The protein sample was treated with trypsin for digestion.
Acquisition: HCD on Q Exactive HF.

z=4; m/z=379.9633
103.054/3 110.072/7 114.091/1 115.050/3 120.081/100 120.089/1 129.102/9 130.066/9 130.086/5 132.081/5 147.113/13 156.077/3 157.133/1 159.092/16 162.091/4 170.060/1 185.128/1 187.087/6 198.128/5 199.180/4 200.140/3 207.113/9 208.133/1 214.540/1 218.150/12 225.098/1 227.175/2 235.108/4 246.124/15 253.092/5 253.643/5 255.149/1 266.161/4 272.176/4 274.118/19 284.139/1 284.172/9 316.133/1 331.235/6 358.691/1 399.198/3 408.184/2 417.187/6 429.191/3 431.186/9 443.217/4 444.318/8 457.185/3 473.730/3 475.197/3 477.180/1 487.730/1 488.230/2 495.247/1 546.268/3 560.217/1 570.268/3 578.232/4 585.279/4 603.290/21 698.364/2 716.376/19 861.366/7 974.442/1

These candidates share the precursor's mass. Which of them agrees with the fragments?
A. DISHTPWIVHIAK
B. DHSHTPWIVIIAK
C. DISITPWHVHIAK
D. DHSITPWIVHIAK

B, that is, DHSHTPWIVIIAK. b and y ions that find a matching peak: 3 for A, 11 for B, 3 for C and 4 for D.

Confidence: near certain
Fragment assignments:
159.092,Imm-W
147.113,y1
218.150,y2
129.102,y1-H2O
431.186,b7++
444.318,y4
110.072,Imm-H
861.366,b7
331.235,y3
130.086,y1-NH3
253.092,b2
578.232,b5
200.140,y2-H2O
488.230,b8++ isotope
225.098,a2
487.730,b8++
974.442,b8
560.217,b5-H2O
477.180,b4
Likely co-fragmented peptide: FSWLGFDHK, charge 3, m/z 379.52; its peaks: b2 235.108, y2 284.172, y3 399.198, y4 546.268, y5 603.290, y6 716.376